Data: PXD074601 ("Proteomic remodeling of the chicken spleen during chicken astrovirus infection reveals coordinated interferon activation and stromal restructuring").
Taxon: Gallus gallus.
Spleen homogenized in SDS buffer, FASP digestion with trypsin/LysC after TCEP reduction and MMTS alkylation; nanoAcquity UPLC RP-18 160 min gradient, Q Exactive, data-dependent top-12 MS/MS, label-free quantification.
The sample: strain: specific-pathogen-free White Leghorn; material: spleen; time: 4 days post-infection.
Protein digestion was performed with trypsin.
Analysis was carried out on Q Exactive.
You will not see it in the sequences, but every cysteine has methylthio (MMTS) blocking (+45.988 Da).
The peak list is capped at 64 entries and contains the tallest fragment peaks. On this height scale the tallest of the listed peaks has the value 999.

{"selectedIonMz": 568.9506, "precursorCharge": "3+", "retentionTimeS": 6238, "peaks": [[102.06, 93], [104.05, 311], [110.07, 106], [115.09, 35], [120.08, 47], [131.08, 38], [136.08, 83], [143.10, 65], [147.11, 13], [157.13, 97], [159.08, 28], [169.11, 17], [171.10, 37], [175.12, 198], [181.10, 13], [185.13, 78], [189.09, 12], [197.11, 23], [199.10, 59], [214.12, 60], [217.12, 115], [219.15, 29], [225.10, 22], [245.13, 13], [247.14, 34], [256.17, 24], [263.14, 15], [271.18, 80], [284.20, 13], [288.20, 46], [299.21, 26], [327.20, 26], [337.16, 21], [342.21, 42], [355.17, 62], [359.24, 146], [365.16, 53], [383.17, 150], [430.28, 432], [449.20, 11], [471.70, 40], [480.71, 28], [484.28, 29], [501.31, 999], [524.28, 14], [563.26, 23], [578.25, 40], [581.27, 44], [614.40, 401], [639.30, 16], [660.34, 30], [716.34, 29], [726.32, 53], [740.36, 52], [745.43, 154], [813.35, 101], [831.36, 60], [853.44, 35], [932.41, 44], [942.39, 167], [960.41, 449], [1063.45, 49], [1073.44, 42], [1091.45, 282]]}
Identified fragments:
ion	m/z
imm E	102.06
imm M	104.05
imm H	110.07
a2	131.08
imm Y	136.08
b2	159.08
y1	175.12
IA internal	185.13
AAA internal	214.12
SH internal	225.10
MI internal	245.13
IAA internal	256.17
y2-NH3	271.18
y2	288.20
IAAA internal	327.20
y3-NH3	342.21
a4	355.17
y3	359.24
b4-H2O	365.16
b4	383.17
y4	430.28
PTYS internal	449.20
b9-H2O 2+	471.70
b9 2+	480.71
y5	501.31
b6-H2O	563.26
PTYSE internal	578.25
b6	581.27
y6	614.40
b7-H2O	726.32
b8-H2O	813.35
b8	831.36
a9	932.41
b9-H2O	942.39
b9	960.41
a10	1063.45
b10-H2O	1073.44
b10	1091.45
Top candidate: SASHPTYSEMIAAAIR
Match confidence: 99%
Modified residues: none | Precursor error: -0.1 ppm | Bonds covered: 11 of 15 | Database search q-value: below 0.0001 | Neutral mass: 1703.830 Da